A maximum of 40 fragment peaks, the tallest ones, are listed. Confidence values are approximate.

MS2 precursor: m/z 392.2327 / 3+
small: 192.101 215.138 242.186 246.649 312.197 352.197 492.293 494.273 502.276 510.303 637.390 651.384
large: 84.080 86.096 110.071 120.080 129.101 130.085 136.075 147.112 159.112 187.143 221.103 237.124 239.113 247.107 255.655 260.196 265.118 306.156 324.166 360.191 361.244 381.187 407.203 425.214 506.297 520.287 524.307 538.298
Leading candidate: SVHTLIYTLK, probability 0.99
Mods: none
Error: +0.4 ppm
Matched intensity: 88%
Cleavages seen: 7 of 9
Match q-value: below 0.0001
Source protein: Protein TRIGALACTOSYLDIACYLGLYCEROL 2 (KIW84_020685, A0A9D5B2Y1)
Organism: Pisum sativum
Measured neutral mass: 1173.676 Da
Order not fixed by the main ion series: S1-H3
Identified fragments:
mz,ion
84.080,K-17 immonium
86.096,L/I immonium
110.071,H immonium
129.101,y1-18
130.085,y1-17
136.075,Y immonium
147.112,y1
159.112,a2
187.143,int. TL-28
215.138,int. TL
221.103,int. HT-18
237.124,int. YT-28
239.113,int. HT
242.186,y2-18
247.107,int. YT-18
260.196,y2
265.118,int. YT
306.156,b3-18
324.166,b3
352.197,int. HTL
361.244,y3
407.203,b4-18
425.214,b4
506.297,y4-18
510.303,a5
520.287,b5-18
524.307,y4
538.298,b5
637.390,y5
651.384,b6

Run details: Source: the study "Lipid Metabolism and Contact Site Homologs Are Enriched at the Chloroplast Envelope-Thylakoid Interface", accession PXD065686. The sample comes from Lathyrus oleraceus. The sample: material: chloroplast membrane fraction; extract: sucrose gradient membrane fraction, in-gel tryptic digest. Proteolysis: trypsin. The mass spectrometer used for acquisition was Orbitrap Eclipse.